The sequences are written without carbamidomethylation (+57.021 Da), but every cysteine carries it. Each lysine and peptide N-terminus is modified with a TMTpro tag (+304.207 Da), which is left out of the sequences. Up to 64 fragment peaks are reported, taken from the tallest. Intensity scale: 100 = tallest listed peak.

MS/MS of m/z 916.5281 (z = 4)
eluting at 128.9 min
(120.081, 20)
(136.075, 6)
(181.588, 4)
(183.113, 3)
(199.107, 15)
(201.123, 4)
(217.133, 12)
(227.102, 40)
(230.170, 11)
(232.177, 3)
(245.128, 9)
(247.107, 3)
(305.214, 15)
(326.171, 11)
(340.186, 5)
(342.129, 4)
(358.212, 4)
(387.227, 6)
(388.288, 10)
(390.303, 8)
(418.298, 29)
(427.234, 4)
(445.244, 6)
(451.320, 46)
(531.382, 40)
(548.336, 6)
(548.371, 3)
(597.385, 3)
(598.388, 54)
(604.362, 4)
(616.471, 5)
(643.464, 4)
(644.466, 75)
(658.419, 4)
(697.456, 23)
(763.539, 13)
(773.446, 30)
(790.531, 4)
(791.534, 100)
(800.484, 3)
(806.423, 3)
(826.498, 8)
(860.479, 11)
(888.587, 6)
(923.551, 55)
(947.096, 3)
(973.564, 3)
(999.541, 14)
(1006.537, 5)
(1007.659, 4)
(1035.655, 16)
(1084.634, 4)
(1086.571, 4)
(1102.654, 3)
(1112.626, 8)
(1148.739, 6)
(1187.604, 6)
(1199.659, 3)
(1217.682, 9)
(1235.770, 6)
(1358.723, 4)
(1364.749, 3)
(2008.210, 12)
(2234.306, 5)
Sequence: LLLFPFLSPQKDPEIYTEPEVFK
Estimated confidence: 99%
Modified residues: only the fixed ones
Calculated mass: 3662.0833 Da
Share of listed intensity explained: 85%
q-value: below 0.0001
Neutral mass: 3662.083 Da
Residues whose order the peaks leave open: P9-K11, P13-E14, I15-E18
Annotated peaks:
(120.081, 20) Imm-F
(136.075, 6) Imm-Y
(181.588, 4) ?
(183.113, 3) internal LS-H2O
(199.107, 15) internal PE-CO
(201.123, 4) internal LS
(217.133, 12) internal FP-CO
(227.102, 40) internal PE
(230.170, 11) ?
(232.177, 3) ?
(245.128, 9) internal FP
(247.107, 3) ?
(305.214, 15) whole tag
(326.171, 11) internal PEV
(340.186, 5) internal PEI
(342.129, 4) internal DPE
(358.212, 4) internal LFP
(387.227, 6) ?
(388.288, 10) ?
(390.303, 8) a1
(418.298, 29) b1
(427.234, 4) ?
(445.244, 6) internal PFLS
(451.320, 46) y1
(531.382, 40) b2
(548.336, 6) internal KD
(548.371, 3) ?
(597.385, 3) ?
(598.388, 54) y2
(604.362, 4) ?
(616.471, 5) a3
(643.464, 4) ?
(644.466, 75) b3
(658.419, 4) internal PQK
(697.456, 23) y3
(763.539, 13) a4
(773.446, 30) internal PQKD
(790.531, 4) ?
(791.534, 100) b4
(800.484, 3) ?
(806.423, 3) ?
(826.498, 8) y4
(860.479, 11) ?
(888.587, 6) b5
(923.551, 55) y5
(947.096, 3) b11^2
(973.564, 3) ?
(999.541, 14) internal PQKDPE
(1006.537, 5) ?
(1007.659, 4) a6
(1035.655, 16) b6
(1084.634, 4) ?
(1086.571, 4) ?
(1102.654, 3) ?
(1112.626, 8) ?
(1148.739, 6) b7
(1187.604, 6) ?
(1199.659, 3) ?
(1217.682, 9) ?
(1235.770, 6) b8
(1358.723, 4) ?
(1364.749, 3) ?
(2008.210, 12) b12
(2234.306, 5) b14

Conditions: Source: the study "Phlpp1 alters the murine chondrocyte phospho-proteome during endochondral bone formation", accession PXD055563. Sample origin: Mus musculus. The sample: material: chondrocytes; extract: total protein (unenriched); fraction: 05. The protease used was trypsin. Source instrument: Orbitrap Fusion Lumos.